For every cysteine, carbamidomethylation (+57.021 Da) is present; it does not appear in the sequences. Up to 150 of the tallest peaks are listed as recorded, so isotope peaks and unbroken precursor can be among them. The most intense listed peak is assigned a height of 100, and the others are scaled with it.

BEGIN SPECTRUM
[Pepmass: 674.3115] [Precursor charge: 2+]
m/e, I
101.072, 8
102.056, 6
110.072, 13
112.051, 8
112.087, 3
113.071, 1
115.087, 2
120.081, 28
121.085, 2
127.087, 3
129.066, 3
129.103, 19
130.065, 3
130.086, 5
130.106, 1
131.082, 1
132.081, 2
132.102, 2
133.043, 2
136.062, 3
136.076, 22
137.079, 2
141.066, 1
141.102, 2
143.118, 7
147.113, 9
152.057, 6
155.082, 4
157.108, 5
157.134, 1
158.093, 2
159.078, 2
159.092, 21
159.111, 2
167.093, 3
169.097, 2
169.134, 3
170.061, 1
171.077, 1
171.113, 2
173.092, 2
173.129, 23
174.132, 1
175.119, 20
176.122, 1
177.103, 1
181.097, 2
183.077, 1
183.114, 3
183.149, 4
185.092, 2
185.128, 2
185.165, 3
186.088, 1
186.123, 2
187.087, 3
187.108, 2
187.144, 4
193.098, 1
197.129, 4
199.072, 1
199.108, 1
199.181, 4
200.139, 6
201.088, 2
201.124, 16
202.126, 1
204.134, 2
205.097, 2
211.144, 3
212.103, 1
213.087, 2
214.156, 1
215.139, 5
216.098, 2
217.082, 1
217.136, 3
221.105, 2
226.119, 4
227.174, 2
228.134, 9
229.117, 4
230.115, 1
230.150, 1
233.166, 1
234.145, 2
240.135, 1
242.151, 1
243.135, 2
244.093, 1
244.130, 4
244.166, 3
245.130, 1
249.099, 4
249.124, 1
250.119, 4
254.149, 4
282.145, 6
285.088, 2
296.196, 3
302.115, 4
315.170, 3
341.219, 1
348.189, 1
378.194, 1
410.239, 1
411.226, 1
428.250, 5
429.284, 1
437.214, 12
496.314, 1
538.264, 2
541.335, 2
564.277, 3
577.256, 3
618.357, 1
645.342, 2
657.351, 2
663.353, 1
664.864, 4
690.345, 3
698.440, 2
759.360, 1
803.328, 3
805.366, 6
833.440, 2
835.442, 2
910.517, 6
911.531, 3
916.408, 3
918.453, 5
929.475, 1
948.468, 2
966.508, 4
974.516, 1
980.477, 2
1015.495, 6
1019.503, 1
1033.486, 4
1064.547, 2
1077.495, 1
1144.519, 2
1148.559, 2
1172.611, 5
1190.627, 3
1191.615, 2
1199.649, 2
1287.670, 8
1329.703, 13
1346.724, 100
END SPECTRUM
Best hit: GAWDLDLNDNSK
Estimated confidence: 90%
Mods: none
Molecular formula: C57H86N16O22
Theoretical neutral mass: 1346.6103 Da
Explained intensity: 14%
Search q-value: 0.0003
Protein match: von Willebrand factor A domain-containing protein 5B2 (Vwa5b2, Q3UR50)
Peptide ends: one end was not made by the enzyme
Residues whose order the peaks leave open: G1-A2, N8-D9
Peak assignments: 159.092 is imm. W | 129.103 is y1-H2O | 147.113 is y1 | 101.072 is a2 | 805.366 is y7 | 130.086 is y1-NH3 | 918.453 is y8 | 1033.486 is y9 | 129.066 is b2 | 690.345 is y6 | 577.256 is y5 | 234.145 is y2 | 130.106 is y1-H2O isotope | 348.189 is y3

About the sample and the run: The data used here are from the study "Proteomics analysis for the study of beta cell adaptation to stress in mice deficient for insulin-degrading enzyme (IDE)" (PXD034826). Taxon: Mus musculus. Recorded for this sample: strain: NOD; material: pancreatic islets. The proteins were cleaved with trypsin. Analysis was carried out on timsTOF. Peaks come from MaxQuant's processed lists, in which most multiply charged fragments are given as 1+.